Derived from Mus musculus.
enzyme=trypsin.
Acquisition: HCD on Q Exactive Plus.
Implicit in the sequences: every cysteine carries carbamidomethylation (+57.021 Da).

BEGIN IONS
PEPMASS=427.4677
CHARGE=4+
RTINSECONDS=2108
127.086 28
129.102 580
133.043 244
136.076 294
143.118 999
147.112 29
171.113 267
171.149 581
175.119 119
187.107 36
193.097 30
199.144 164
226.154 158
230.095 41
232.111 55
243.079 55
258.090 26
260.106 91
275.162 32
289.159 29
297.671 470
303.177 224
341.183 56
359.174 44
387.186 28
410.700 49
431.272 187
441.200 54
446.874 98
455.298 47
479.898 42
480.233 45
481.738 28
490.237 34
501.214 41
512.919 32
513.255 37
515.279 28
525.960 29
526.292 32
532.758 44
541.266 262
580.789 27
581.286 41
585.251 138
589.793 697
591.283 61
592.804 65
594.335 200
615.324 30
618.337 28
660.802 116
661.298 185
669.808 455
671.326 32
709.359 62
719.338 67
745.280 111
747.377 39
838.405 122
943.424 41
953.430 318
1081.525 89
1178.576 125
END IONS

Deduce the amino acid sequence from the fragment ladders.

The neutral mass of the precursor (m/z 427.4677, 4+) is 1705.842 Da.

y series, C-terminal residue first, counted from water plus a proton (19.018):
y1 175.119: +156.101 = R
y2 303.177: +128.058 = Q
y3 431.272: +128.095 = K
y4 594.335: +163.063 = Y
y5 709.359: +115.024 = D
y6 838.405: +129.046 = E
y7 953.430: +115.025 = D
y8 1081.525: +128.095 = K
y9 1178.576: +97.051 = P
Final y -> MH+: 528.27 = an unread stretch

Partial sequence: [gap 528.27]PKDEDYKQR.

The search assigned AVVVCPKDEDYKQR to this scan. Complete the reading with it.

Gap 528.27 -> AVVVC(+57.02) (528.273)
Whole peptide: calculated 1705.846 Da, measured 1705.842.

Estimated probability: 0.99
Peak labels: 143.118 = a2 | 589.793 = y9++ | 171.149 = int VV-CO | 297.671 = y4++ | 669.808 = y10++ | 953.430 = y7 | 136.076 = imm Y | 171.113 = b2 | 541.266 = y8++ | 133.043 = imm C(cam) | 303.177 = y2 | 594.335 = y4 | 431.272 = y3 | 661.298 = y10-NH3++ | 199.144 = int VV | 226.154 = int PK | 585.251 = int PKDED | 1178.576 = y9 | 838.405 = y6 | 175.119 = y1 | 660.802 = y10-H2O++ | 446.874 = y10+++ | 260.106 = int VC | 1081.525 = y8 | 719.338 = y11++ | 709.359 = y5 | 341.183 = int PKD | 232.111 = int VC-CO | 410.700 = y6-H2O++ | 480.233 = y11+++ isotope | 359.174 = int VVC | 532.758 = y8-NH3++ | 479.898 = y11+++ | 230.095 = int CP-CO | 501.214 = int CPKD | 513.255 = y12+++ isotope | 512.919 = y12+++ | 289.159 = y4-NH3++ | 580.789 = y9-H2O++ | 258.090 = int CP